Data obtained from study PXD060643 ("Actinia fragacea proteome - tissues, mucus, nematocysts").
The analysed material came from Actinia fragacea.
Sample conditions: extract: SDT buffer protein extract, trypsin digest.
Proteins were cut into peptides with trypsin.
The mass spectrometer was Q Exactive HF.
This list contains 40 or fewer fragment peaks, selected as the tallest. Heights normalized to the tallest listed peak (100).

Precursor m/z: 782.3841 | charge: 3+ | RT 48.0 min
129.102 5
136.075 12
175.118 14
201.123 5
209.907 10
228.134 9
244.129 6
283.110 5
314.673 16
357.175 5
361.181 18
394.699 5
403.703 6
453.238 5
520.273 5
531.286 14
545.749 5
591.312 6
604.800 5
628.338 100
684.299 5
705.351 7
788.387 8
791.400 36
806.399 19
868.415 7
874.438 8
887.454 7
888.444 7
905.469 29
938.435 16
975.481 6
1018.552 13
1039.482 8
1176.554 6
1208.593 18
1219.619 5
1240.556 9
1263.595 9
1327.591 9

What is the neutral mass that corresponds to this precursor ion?
2344.130 Da, where the mass equals 3 times (m/z − 1.00728).

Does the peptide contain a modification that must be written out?
Yes. On the peptide: oxidation on M15.

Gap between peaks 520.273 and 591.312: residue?
gap=71.039; residue=alanine (A); residue mass=71.037

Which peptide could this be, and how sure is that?
KDLYANTVLSGGSTM(ox)YPGIADR
Reliability: 0.99

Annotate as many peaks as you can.
y1 = 175.118; y3 = 361.181; y5 = 531.286; y6 = 628.338; y6(2+) = 314.673; y7 = 791.400; y8 = 938.435; y9 = 1039.482; y12 = 1240.556; y13 = 1327.591; b2 = 244.129; b4 = 520.273; b5 = 591.312; b6 = 705.351; b7 = 806.399; b7(2+) = 403.703; b8 = 905.469; b8(2+) = 453.238; b9 = 1018.552; b12 = 1219.619; y8-64 = 874.438; y9-64 = 975.481; y12-64 = 1176.554; y13-64 = 1263.595; b7-18 = 788.387; b7-18(2+) = 394.699; b8-18 = 887.454; b8-17 = 888.444; internal TV = 201.123; internal GIAD = 357.175; Imm-Y = 136.075